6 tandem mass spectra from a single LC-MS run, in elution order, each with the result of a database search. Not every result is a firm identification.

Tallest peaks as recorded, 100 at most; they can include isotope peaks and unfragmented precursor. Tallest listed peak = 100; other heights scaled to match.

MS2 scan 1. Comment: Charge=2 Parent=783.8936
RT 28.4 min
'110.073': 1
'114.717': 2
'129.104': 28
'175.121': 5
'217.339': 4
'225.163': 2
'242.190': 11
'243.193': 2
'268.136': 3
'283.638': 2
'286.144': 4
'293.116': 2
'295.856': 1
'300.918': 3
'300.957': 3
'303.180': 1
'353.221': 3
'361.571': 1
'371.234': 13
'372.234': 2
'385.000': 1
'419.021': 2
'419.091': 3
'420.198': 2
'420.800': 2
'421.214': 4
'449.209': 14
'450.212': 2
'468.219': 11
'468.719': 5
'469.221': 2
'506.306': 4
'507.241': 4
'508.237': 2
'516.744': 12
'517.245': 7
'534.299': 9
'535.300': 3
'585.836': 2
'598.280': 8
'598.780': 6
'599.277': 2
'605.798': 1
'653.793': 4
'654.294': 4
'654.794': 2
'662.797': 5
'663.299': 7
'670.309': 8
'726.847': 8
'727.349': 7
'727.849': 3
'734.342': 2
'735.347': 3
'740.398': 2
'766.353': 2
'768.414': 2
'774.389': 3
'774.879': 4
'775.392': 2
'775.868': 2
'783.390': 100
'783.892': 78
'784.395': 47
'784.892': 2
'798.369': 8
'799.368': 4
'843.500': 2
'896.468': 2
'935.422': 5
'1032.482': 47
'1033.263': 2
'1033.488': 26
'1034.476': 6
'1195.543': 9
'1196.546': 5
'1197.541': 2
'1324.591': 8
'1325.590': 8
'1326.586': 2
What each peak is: 175.121 y1 | 507.241 y5 | 670.309 y6 | 798.369 y7 | 935.422 y8 | 468.219 y8^2+ | 1032.482 y9 | 516.744 y9^2+ | 1195.543 y10 | 598.280 y10^2+ | 1324.591 y11 | 662.797 y11^2+ | 726.847 y12^2+ | 242.190 b2 | 371.234 b3 | 534.299 b4 | 768.414 b6 | 896.468 b7 | 653.793 y11-H2O^2+ | 225.163 b2-NH3 | 353.221 b3-H2O | 506.306 a4 | 774.389 parent-H2O^2+ | 774.879 parent-NH3^2+ | 783.390 parent^2+ | 293.116 int(EY) | 421.214 int(KEY) | 110.073 immonium H | 243.193 b2 13C | 372.234 b3 13C | 468.719 y8^2+ 13C | 469.221 y8^2+ 13C2 | 517.245 y9^2+ 13C | 535.300 b4 13C | 598.780 y10^2+ 13C | 599.277 y10^2+ 13C2 | 654.294 y11-H2O^2+ 13C | 654.794 y11-H2O^2+ 13C2 | 663.299 y11^2+ 13C | 727.349 y12^2+ 13C | 727.849 y12^2+ 13C2 | 783.892 parent^2+ 13C | 784.395 parent^2+ 13C2 | 784.892 parent^2+ 13C3 | 799.368 y7 13C | 1033.488 y9 13C | 1196.546 y10 13C | 1197.541 y10 13C2 | 1325.590 y11 13C | 1326.586 y11 13C2
Potential peptides:
* LKEYPHQYSGGMR with an M+1 precursor (prob. 99%)
Mods: none
Formula: C69H104N20O20S
Intensity explained: 83%
Residues whose order the peaks leave open: S9-M12

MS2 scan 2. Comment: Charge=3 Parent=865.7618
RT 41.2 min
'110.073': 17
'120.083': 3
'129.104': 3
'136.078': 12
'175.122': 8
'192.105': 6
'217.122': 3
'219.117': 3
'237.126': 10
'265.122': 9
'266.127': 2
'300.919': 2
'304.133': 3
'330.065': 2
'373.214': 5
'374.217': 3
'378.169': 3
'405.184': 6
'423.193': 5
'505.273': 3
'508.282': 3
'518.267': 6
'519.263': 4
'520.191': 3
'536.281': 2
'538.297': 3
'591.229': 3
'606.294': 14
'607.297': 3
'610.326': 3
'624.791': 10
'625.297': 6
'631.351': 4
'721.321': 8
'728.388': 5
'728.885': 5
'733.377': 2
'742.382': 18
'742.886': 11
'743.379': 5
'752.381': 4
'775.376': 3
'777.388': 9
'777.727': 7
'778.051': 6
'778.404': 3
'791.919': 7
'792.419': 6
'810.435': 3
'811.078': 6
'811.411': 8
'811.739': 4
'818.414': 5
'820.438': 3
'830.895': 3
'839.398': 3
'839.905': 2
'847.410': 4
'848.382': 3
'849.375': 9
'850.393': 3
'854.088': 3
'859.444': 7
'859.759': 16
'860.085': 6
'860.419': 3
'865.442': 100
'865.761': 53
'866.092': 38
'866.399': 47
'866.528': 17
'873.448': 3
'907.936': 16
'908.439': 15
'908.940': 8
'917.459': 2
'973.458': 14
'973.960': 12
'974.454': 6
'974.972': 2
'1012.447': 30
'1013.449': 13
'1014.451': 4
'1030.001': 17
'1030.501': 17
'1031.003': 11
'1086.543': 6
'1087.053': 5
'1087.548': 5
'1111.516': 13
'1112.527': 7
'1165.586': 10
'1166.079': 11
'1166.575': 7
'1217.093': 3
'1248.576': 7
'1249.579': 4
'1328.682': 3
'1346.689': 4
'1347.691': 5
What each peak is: 175.122 y1 | 519.263 y5 | 606.294 y6 | 721.321 y7 | 849.375 y8 | 1012.447 y9 | 1111.516 y10 | 1248.576 y11 | 624.791 y11^2+ | 775.376 y14^2+ | 839.398 y15^2+ | 907.936 y16^2+ | 973.458 y17^2+ | 1030.001 y18^2+ | 1086.543 y19^2+ | 1165.586 y21^2+ | 777.388 y21^3+ | 265.122 b2 | 423.193 b4 | 536.281 b5 | 917.459 b8 | 1346.689 b12 | 742.382 b13^2+ | 791.919 b14^2+ | 873.448 b15^2+ | 830.895 y15-NH3^2+ | 304.133 b3-H2O | 405.184 b4-H2O | 518.267 b5-H2O | 631.351 b6-H2O | 1328.682 b12-H2O | 733.377 b13-H2O^2+ | 237.126 a2 | 508.282 a5 | 859.759 parent-NH3^3+ | 266.127 int(HQ) | 373.214 int(TGTI) | 110.073 immonium H | 136.078 immonium Y | 374.217 int(TGTI) 13C | 607.297 y6 13C | 625.297 y11^2+ 13C | 742.886 b13^2+ 13C | 777.727 y21^3+ 13C | 792.419 b14^2+ 13C | 839.905 y15^2+ 13C | 908.439 y16^2+ 13C | 908.940 y16^2+ 13C2 | 973.960 y17^2+ 13C | 974.454 y17^2+ 13C2 | 1013.449 y9 13C | 1014.451 y9 13C2 | 1030.501 y18^2+ 13C | 1031.003 y18^2+ 13C2 | 1087.053 y19^2+ 13C | 1087.548 y19^2+ 13C2 | 1112.527 y10 13C | 1166.079 y21^2+ 13C | 1166.575 y21^2+ 13C2 | 1249.579 y11 13C | 1347.691 b12 13C
Potential peptides:
* YTGTILMHQTTVHVYQDSGSAER with an M+1 precursor (prob. 99%)
Mods: none
Formula: C111H172N32O38S
Intensity explained: 56%
Residues whose order the peaks leave open: Y1-T2, G3-T4, T10-V12, G19-E22

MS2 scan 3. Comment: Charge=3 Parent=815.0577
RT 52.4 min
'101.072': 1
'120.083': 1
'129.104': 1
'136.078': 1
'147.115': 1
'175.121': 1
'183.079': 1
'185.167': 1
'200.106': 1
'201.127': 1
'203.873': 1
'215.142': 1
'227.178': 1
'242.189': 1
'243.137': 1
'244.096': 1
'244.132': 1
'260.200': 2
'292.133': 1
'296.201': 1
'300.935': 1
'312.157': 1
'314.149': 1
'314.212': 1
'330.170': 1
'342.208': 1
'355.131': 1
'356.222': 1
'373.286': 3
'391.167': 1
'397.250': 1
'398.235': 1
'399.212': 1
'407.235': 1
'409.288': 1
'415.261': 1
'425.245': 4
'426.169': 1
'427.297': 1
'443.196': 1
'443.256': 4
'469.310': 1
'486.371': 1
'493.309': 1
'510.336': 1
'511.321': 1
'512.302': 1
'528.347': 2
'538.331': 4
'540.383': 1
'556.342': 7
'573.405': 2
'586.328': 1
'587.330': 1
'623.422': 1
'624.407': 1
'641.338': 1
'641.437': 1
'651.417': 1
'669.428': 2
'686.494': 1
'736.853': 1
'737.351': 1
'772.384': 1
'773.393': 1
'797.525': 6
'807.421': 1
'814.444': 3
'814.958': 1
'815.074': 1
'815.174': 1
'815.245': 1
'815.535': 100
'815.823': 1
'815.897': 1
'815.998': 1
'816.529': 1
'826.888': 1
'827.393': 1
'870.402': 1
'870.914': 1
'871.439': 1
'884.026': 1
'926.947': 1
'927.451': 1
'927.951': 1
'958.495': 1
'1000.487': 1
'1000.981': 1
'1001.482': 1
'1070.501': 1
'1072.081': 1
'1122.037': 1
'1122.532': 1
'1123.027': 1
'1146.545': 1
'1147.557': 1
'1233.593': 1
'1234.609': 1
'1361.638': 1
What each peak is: 175.121 y1 | 399.212 y3 | 512.302 y4 | 641.338 y5 | 772.384 y6 | 871.439 y7 | 958.495 y8 | 1146.545 y10 | 1233.593 y11 | 1361.638 y12 | 826.888 y14^2+ | 870.402 y15^2+ | 926.947 y16^2+ | 1000.487 y17^2+ | 1122.037 y19^2+ | 200.106 b2 | 314.149 b3 | 443.196 b4 | 736.853 y13-NH3^2+ | 183.079 b2-NH3 | 426.169 b4-NH3 | 101.072 immonium Q | 120.083 immonium F | 136.078 immonium Y | 737.351 y13-NH3^2+ 13C | 773.393 y6 13C | 827.393 y14^2+ 13C | 927.451 y16^2+ 13C | 927.951 y16^2+ 13C2 | 1000.981 y17^2+ 13C | 1001.482 y17^2+ 13C2 | 1122.532 y19^2+ 13C | 1123.027 y19^2+ 13C2 | 1147.557 y10 13C
Potential peptides:
* AQNEFLSYQQSGMSVMELSHR with an M+1 precursor (prob. 90%)
Mods: none
Formula: C103H160N30O35S2
Intensity explained: 6%
Residues whose order the peaks leave open: A1-Q2, Y8-Q9, G12-M13, S19-H20

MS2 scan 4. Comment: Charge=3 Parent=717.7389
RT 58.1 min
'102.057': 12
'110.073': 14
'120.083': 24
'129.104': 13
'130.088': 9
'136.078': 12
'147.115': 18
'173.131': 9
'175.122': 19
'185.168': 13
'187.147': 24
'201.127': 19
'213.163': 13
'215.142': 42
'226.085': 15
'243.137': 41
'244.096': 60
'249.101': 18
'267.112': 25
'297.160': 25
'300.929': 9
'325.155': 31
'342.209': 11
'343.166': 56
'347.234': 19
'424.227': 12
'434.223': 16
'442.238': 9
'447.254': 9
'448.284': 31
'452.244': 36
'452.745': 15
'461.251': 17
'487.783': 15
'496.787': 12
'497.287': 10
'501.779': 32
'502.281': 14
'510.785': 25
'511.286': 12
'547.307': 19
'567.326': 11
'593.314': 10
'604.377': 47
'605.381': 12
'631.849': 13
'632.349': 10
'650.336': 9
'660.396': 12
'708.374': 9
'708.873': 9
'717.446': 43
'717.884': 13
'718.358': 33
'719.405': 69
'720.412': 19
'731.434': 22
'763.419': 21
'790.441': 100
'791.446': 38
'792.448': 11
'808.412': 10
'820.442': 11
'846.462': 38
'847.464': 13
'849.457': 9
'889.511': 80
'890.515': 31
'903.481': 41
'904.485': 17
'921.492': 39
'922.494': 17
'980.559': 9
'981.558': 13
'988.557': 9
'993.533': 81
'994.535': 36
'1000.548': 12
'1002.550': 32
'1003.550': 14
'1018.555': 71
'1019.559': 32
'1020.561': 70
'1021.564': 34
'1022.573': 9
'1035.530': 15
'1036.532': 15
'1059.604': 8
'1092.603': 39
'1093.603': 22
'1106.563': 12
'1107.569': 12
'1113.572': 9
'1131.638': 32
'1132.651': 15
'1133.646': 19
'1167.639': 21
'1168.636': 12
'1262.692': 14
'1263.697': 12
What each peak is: 147.115 y1 | 347.234 y3 | 448.284 y4 | 604.377 y6 | 719.405 y7 | 790.441 y8 | 889.511 y9 | 1018.555 y10 | 1131.638 y11 | 213.163 b2 | 593.314 b5 | 297.160 b5^2+ | 650.336 b6 | 763.419 b7 | 820.442 b8 | 921.492 b9 | 461.251 b9^2+ | 1020.561 b10 | 510.785 b10^2+ | 1133.646 b11 | 567.326 b11^2+ | 1262.692 b12 | 631.849 b12^2+ | 129.104 y1-H2O | 130.088 y1-NH3 | 1000.548 y10-H2O | 903.481 b9-H2O | 452.244 b9-H2O^2+ | 1002.550 b10-H2O | 501.779 b10-H2O^2+ | 185.168 a2 | 792.448 a8 | 173.131 int(TV-CO) | 201.127 int(TV) | 215.142 int(IE-CO) | 243.137 int(IE) | 244.096 int(ADG) | 342.209 int(VIE) | 343.166 int(VADG) | 102.057 immonium E | 110.073 immonium H | 452.745 b9-H2O^2+ 13C | 502.281 b10-H2O^2+ 13C | 511.286 b10^2+ 13C | 605.381 y6 13C | 632.349 b12^2+ 13C | 720.412 y7 13C | 791.446 y8 13C | 890.515 y9 13C | 904.485 b9-H2O 13C | 922.494 b9 13C | 1003.550 b10-H2O 13C | 1019.559 y10 13C | 1021.564 b10 13C | 1022.573 b10 13C2 | 1132.651 y11 13C | 1263.697 b12 13C
Potential peptides:
* VLGH[Carbamidomethyl]EGIGTVIEVADGVTSLK (prob. 70%)

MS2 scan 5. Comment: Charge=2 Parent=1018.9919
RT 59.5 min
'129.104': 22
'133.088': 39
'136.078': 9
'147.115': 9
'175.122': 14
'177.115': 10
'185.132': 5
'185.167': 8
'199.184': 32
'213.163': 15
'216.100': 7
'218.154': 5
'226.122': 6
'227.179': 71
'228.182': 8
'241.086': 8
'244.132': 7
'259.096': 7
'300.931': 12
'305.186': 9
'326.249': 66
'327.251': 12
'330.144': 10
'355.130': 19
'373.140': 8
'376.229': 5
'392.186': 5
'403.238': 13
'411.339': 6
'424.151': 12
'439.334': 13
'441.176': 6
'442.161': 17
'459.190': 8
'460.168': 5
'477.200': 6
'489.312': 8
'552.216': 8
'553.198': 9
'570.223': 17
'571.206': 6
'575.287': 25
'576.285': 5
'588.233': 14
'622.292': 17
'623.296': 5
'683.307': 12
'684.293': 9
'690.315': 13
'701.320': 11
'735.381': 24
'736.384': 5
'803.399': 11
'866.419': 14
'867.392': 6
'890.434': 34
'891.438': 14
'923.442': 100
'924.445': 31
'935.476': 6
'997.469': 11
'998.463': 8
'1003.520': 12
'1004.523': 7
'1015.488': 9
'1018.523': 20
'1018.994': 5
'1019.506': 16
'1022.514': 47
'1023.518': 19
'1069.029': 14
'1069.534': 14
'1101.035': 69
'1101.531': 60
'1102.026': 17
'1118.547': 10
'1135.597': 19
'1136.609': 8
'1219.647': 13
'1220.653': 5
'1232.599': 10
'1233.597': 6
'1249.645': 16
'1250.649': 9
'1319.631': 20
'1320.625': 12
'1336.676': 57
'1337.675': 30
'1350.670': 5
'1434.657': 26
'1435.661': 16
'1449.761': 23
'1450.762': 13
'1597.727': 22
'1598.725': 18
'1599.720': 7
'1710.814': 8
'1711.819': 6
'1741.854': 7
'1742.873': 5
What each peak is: 147.115 y1 | 218.154 y2 | 305.186 y3 | 622.292 y6 | 735.381 y7 | 866.419 y8 | 923.442 y9 | 1022.514 y10 | 1135.597 y11 | 1249.645 y12 | 1336.676 y13 | 1449.761 y14 | 259.096 b2 | 373.140 b3 | 588.233 b5 | 701.320 b6 | 1015.488 b9 | 129.104 y1-H2O | 241.086 b2-H2O | 355.130 b3-H2O | 442.161 b4-H2O | 570.223 b5-H2O | 571.206 b5-NH3 | 683.307 b6-H2O | 684.293 b6-NH3 | 997.469 b9-H2O | 1018.994 parent^2+ | 185.167 int(LV-CO) | 213.163 int(LV) | 216.100 int(SQ) | 330.144 int(NSQ) | 459.190 int(ENSQ) | 136.078 immonium Y | 623.296 y6 13C | 736.384 y7 13C | 924.445 y9 13C | 1023.518 y10 13C | 1136.609 y11 13C | 1250.649 y12 13C | 1337.675 y13 13C | 1450.762 y14 13C
Potential peptides:
* EENSQISNLVGMLD[Dehydrated]GYSAK (prob. 85%)
Mods: dehydration on D14
Formula: C86H137N23O32S
Precursor error: +8.4 ppm
Intensity explained: 43%
Residues whose order the peaks leave open: S4-Q5, D14-Y16

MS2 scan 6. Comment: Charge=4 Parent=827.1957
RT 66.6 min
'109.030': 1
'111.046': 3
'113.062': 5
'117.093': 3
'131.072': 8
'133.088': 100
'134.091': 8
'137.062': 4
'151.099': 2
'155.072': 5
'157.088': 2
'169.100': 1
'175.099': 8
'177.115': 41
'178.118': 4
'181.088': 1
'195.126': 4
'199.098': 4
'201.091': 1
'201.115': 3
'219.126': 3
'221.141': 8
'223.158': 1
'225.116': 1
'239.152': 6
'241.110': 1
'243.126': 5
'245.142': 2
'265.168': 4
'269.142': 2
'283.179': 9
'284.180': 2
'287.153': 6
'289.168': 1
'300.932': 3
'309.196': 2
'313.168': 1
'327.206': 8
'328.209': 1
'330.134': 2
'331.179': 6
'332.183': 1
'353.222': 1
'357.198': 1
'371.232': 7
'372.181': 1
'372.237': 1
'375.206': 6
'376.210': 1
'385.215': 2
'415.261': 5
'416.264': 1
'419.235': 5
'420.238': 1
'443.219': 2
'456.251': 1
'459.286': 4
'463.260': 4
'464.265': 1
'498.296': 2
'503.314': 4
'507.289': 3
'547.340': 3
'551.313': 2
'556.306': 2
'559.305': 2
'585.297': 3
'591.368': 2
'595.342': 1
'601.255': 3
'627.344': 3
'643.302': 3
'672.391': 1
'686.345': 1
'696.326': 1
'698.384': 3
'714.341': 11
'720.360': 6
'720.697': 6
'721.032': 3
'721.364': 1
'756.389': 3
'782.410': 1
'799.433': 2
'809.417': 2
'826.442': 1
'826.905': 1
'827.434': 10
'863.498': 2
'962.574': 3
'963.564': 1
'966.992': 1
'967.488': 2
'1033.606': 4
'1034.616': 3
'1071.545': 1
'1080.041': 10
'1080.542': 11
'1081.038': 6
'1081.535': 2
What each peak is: 559.305 y5 | 672.391 y6 | 966.992 y17^2+ | 1080.041 y19^2+ | 720.360 y19^3+ | 169.100 b2 | 863.498 b8 | 962.574 b9 | 1033.606 b10 | 720.697 y19^3+ 13C | 721.032 y19^3+ 13C2 | 721.364 y19^3+ 13C3 | 967.488 y17^2+ 13C | 1034.616 b10 13C | 1080.542 y19^2+ 13C | 1081.038 y19^2+ 13C2 | 1081.535 y19^2+ 13C3
Potential peptides:
* APLPLIEEVALPETEEERVSMADLLGAFHK with an M+1 precursor (prob. 90%)
Mods: none
Formula: C148H238N36O47S
Intensity explained: 14%
Residues whose order the peaks leave open: A1-P2, L3-E8, P12-E13, T14-L24, G26-K30

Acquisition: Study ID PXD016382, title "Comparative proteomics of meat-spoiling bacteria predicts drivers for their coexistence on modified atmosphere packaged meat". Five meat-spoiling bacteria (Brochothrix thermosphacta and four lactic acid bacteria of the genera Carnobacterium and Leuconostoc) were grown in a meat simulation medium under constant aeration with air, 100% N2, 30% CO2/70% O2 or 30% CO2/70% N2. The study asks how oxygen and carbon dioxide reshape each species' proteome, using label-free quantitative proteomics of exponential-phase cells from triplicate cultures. Recorded for this sample: material: bacterial cells; medium: meat simulation medium; time: exponential growth phase. The protease used was trypsin. Instrument: Q Exactive HF-X; fragmentation: HCD.